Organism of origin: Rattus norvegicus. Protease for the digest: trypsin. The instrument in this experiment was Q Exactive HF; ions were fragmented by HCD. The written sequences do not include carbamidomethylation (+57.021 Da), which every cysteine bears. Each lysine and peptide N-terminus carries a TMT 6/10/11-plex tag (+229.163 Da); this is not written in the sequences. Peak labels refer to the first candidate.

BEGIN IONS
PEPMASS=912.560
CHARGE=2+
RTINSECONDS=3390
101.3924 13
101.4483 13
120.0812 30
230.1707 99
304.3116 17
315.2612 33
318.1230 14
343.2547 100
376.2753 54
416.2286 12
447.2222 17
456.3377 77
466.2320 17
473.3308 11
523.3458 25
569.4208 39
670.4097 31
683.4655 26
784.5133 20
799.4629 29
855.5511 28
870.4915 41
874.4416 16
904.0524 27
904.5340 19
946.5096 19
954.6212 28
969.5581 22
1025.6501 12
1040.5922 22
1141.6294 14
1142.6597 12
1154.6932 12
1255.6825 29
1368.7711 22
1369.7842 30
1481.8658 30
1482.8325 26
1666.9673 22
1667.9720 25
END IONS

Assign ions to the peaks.
376.2753 = y1 +K | 523.3458 = y2 +F | 670.4097 = y3 +F | 799.4629 = y4 +E | 870.4915 = y5 +A | 969.5581 = y6 +V | 1040.5922 = y7 +A | 1141.6294 = y8 +T | 1255.6825 = y9 +N | 1368.7711 = y10 +L | 1481.8658 = y11 +I | 343.2547 = b1 +I | 456.3377 = b2 +I | 569.4208 = b3 +L | 683.4655 = b4 +N | 784.5133 = b5 +T | 855.5511 = b6 +A | 954.6212 = b7 +V | 1025.6501 = b8 +A | 1154.6932 = b9 +E | 315.2612 = a1 | 904.0524 = precursor-NH3++ | 447.2222 = internal-VAEF | 120.0812 = immonium F | 230.1707 = whole tag | 1369.7842 = y10 isotope

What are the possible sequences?
IILNTAVAEFFK
Confidence: 0.99
Next best: -

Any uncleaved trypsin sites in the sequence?
It has none.

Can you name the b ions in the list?
b1, b2, b3, b4, b5, b6, b7, b8 and b9.

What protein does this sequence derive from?
CCR4-NOT transcription complex subunit 10 (Cnot10, Q5XIA4), residues 63 to 74.